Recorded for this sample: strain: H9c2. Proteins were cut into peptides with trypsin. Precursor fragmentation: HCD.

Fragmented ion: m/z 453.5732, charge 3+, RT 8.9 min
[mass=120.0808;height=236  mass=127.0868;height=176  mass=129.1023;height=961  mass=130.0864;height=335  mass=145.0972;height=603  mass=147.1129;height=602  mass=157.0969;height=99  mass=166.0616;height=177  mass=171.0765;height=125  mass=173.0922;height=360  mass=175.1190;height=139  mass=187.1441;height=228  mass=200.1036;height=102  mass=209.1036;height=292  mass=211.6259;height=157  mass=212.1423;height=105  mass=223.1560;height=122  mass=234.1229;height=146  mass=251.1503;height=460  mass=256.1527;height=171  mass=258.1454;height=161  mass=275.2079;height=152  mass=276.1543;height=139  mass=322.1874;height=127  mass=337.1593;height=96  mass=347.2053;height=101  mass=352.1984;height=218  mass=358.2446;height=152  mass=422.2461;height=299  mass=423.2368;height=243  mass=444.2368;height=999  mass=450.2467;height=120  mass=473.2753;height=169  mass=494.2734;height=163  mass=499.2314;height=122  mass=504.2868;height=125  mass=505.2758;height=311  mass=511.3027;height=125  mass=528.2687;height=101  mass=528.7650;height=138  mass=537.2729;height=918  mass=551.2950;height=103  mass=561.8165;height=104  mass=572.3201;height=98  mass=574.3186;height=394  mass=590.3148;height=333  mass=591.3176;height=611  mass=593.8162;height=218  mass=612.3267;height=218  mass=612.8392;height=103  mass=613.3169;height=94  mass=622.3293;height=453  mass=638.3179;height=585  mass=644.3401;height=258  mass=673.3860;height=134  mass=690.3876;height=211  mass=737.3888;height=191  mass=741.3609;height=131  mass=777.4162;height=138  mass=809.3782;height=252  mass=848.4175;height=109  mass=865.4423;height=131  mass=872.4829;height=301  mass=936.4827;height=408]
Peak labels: 147.1129 y1+ +K, 275.2079 y2+ +K, 422.2461 y3+ +M(+15.99), 211.6259 y3++, 537.2729 y4+ +D, 638.3179 y5+ +T, 737.3888 y6+ +V, 865.4423 y7+ +Q, 936.4827 y8+ +A, 593.8162 y10++ +LH, 644.3401 y11++ +T, 173.0922 b2+ +AT, 423.2368 b4+ +LH, 494.2734 b5+ +A, 622.3293 b6+ +Q, 129.1023 y1-H2O+, 130.0864 y1-NH3+, 358.2446 y3-CH4SO+, 473.2753 y4-CH4SO+, 574.3186 y5-CH4SO+, 673.3860 y6-CH4SO+, 848.4175 y7-NH3+, 872.4829 y8-CH4SO+, 528.2687 y9-H2O++, 528.7650 y9-NH3++, 561.8165 y10-CH4SO++, 352.1984 b7-H2O++, 145.0972 a2+, 200.1036 internal AQ, 209.1036 internal HA, 223.1560 internal LH-CO, 251.1503 internal LH, 322.1874 internal LHA, 337.1593 internal HAQ, 450.2467 internal LHAQ
Peptide call: ATLHAQVTDM(+15.99)KK, confident, 99%
Formula: C57H99N17O19S
Mass error: -3.4 ppm
Intensity explained: 63%
Precursor neutral mass: 1357.698 Da
Peptide ends: one end was not made by the enzyme
Order taken from the database: L3-H4